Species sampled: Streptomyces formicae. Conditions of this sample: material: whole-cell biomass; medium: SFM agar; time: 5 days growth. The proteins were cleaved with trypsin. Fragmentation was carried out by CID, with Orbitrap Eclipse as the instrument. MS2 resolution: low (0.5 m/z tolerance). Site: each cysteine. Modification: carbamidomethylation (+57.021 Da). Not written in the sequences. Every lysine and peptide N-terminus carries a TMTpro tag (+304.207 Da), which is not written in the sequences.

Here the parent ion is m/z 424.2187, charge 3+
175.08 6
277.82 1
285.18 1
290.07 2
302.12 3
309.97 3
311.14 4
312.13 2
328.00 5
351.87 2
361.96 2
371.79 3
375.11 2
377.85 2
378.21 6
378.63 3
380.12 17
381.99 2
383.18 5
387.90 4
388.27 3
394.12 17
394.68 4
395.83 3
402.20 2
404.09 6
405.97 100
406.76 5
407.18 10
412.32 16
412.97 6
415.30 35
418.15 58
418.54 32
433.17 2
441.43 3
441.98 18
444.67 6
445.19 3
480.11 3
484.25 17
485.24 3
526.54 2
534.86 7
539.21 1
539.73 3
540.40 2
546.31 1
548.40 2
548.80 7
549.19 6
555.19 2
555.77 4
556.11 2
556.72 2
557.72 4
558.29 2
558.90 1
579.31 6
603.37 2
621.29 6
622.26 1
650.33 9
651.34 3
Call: CNAHTAHR
Chance of being right: 99%
Modifications: only the fixed ones; Molecular formula: C45[13C]7H84N18[15N]2O15S; Theoretical neutral mass: 1269.6321 Da; Backbone bonds with an ion: 5 of 7; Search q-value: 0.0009
Annotation: precursor-H2O^3 418.15; y4 484.25; b4^2 394.12; b3 650.33; y1 175.08; b2 579.31; y5 621.29; y3 383.18; y5^2 311.14; y4+i 485.24; b3+i 651.34